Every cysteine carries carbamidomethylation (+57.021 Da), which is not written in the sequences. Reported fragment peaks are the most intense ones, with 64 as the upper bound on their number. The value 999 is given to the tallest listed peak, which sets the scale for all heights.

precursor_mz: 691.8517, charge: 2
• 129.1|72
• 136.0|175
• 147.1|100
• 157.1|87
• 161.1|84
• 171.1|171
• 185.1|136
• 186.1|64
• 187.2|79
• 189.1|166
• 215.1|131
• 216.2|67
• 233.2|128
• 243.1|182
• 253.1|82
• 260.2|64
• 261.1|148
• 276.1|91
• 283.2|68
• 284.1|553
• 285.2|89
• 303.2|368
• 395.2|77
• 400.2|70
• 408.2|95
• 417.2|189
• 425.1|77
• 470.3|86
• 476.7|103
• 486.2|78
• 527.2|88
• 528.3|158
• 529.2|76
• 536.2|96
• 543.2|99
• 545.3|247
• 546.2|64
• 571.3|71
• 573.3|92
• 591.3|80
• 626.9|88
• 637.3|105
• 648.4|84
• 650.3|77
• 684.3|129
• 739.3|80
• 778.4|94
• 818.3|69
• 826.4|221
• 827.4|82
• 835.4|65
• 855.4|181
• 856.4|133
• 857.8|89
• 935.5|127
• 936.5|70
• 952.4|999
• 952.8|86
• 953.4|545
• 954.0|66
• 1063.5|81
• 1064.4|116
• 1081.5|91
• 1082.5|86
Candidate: STLEPYFQNGVK
Confidence in the match: 99%
Mods: none | Formula: C63H95N15O20 | Calculated mass: 1381.6878 Da | Backbone bonds with an ion: 9 of 11 | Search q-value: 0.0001 | Measured neutral mass: 1381.689 Da | Order not shown by the fragments: Y6-F7, G10-V11
Peak identities: y8 952.4 | b3-H2O 284.1 | y3 303.2 | y5 545.3 | y4 417.2 | y7 855.4 | immonium Y 136.0 | b2-H2O 171.1 | b2 189.1 | b5 528.3 | y8-NH3 935.5 | y9-NH3 1064.4 | y8 2+ 476.7 | y1 147.1 | y9 1081.5 | y5-H2O 527.2 | y11 2+ 648.4 | a2 161.1 | y9-H2O or b9-NH3 1063.5 | y1-H2O 129.1 | y8-NH3 isotope 936.5 | y4-NH3 400.2 | y5 isotope 546.2

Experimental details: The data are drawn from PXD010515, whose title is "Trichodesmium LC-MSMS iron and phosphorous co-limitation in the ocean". Sample source (organism): Trichodesmium erythraeum IMS101. Sample conditions: strain: IMS101. Enzyme used for proteolysis: trypsin. Instrument for these spectra: Orbitrap Fusion. Low-resolution MS/MS; allow 0.5 m/z on fragment masses.